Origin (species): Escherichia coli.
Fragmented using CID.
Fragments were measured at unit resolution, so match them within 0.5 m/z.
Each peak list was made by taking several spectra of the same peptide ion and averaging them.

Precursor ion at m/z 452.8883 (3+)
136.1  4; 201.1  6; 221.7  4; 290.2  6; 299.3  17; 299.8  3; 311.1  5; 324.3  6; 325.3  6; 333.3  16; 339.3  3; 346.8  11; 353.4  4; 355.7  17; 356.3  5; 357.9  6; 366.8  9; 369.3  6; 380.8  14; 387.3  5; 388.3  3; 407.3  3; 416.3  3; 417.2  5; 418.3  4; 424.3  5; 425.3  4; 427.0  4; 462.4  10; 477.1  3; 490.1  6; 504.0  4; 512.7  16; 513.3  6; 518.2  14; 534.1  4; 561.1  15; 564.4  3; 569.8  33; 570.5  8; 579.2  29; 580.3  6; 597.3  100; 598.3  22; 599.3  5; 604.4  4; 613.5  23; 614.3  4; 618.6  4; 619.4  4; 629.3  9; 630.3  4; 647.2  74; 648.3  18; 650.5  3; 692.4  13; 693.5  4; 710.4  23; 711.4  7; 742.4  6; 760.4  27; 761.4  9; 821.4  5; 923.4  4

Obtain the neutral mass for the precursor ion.
1355.643 Da; that is (m/z − 1.00728) times 3.

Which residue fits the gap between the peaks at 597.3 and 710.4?
Peak-to-peak difference 113.1; matches leucine or isoleucine (L/I), residue mass 113.1.

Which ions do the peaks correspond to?
333.3 [y3 +GEK], 597.3 [y5 +YT], 299.3 [y5++], 710.4 [y6 +I], 355.7 [y6++], 201.1 [b2 +IS], 387.3 [b3 +W], 518.2 [b4 +M], 647.2 [b5 +E], 324.3 [b5++], 760.4 [b6 +I], 380.8 [b6++], 923.4 [b7 +Y], 462.4 [b7++], 512.7 [b8++ +T], 416.3 [y4-H2O], 417.2 [y4-NH3], 692.4 [y6-H2O], 346.8 [y6-H2O++], 821.4 [y7-H2O], 569.8 [y9-H2O++], 613.5 [y10-H2O++], 369.3 [b3-H2O], 629.3 [b5-H2O], 742.4 [b6-H2O], 579.2 [y9++ or y5-H2O], 136.1 [imm(Y)], 598.3 [y5 isotope], 630.3 [b5-H2O isotope], 648.3 [b5 isotope], 693.5 [y6-H2O isotope], 711.4 [y6 isotope], 761.4 [b6 isotope]

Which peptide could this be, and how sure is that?
1. ISWMEIYTGEK	99%

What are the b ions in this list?
b2, b3, b4, b5, b6, b7 and b8.